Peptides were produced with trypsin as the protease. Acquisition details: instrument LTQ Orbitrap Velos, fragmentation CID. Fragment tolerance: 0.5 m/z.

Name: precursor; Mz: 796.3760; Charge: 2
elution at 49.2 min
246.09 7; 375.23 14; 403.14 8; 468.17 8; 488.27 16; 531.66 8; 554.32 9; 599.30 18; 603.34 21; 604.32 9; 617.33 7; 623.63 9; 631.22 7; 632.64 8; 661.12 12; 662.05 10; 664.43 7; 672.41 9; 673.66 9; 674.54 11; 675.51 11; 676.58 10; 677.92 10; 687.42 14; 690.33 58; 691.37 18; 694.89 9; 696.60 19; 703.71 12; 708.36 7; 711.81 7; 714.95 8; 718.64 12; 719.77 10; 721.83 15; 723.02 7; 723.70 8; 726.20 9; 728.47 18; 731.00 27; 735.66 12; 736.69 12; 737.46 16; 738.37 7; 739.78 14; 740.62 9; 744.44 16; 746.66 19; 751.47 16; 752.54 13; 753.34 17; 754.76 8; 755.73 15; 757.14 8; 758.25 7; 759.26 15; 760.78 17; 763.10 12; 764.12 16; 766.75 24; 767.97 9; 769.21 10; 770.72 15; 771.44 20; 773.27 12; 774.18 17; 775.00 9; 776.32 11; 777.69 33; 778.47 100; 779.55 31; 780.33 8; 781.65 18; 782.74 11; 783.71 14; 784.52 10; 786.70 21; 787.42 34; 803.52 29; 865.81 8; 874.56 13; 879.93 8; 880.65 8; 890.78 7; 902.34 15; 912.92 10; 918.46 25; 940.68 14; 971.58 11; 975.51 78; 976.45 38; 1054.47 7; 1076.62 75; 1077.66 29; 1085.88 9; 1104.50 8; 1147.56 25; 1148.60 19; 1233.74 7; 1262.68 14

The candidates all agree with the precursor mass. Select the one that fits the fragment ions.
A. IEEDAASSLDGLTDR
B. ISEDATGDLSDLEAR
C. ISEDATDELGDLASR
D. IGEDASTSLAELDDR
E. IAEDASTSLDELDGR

ISEDATGDLSDLEAR, choice B. Per candidate, the matched b and y ions number 4 for A, 17 for B, 9 for C, 6 for D and 2 for E.

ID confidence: very strong
Assignments: y9 975.51, y10 1076.62, y6 690.33, y9 iso1 976.45, precursor-18^2 787.42, y10 iso1 1077.66, y7 803.52, y11 1147.56, y8 918.46, y5 603.34, b8-18 771.44, y11 iso1 1148.60, y6 iso1 691.37, b6-18 599.30, y4 or a5 488.27, y12 1262.68, y3 375.23, y5 iso1 604.32, y6-18 672.41, b11 1104.50, y2 246.09, b6 617.33